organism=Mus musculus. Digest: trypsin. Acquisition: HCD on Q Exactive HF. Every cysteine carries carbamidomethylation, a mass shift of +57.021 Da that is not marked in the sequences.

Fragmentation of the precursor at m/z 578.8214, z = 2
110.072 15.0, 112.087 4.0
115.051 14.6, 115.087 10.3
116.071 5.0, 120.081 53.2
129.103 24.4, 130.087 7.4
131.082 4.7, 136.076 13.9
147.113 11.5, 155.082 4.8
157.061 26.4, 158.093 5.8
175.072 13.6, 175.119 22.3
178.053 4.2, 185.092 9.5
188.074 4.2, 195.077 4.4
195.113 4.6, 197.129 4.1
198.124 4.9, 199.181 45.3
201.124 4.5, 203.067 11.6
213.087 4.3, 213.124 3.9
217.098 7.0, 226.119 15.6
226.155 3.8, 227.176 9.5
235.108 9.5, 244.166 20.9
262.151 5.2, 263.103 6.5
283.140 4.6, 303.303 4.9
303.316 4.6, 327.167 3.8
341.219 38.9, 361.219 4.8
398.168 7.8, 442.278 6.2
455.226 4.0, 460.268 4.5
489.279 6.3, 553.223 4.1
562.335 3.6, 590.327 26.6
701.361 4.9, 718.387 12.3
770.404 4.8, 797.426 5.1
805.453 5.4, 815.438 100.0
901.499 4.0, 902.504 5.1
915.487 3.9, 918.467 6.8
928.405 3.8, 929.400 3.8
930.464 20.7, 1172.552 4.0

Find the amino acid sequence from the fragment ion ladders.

Precursor at m/z 578.8214 and 2+, hence neutral mass 1155.628 Da.

y fragments, read from the C-terminus, starting with one water and one proton (19.018):
y1 175.119: +156.101 = R
y2 262.151: +87.032 = S
y3 361.219: +99.068 = V
y4 489.279: +128.060 = Q
y5 590.327: +101.048 = T
y6 718.387: +128.060 = Q
y7 815.438: +97.051 = P
y8 930.464: +115.026 = D
What remains between the final y ion and the whole peptide (MH+)? 226.17 = a mass that would fit L/I + L/I

Reading, N- to C-terminus: [gap 226.17]DPQTQVSR (unresolved stretches are given as masses).

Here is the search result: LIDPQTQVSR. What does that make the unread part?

226.17: LI, 226.168 by calculation
Total: 1155.625 Da calculated, 1155.628 Da from the precursor.

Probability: 0.99
Peak annotations: 112.087 (immonium R-NH3); 158.093 (y1-NH3); 175.119 (y1); 199.181 (a2); 227.176 (b2); 262.151 (y2); 327.167 (internal PQT); 361.219 (y3); 455.226 (internal PQTQ); 489.279 (y4); 590.327 (y5); 701.361 (y6-NH3); 718.387 (y6); 797.426 (y7-H2O); 815.438 (y7); 930.464 (y8)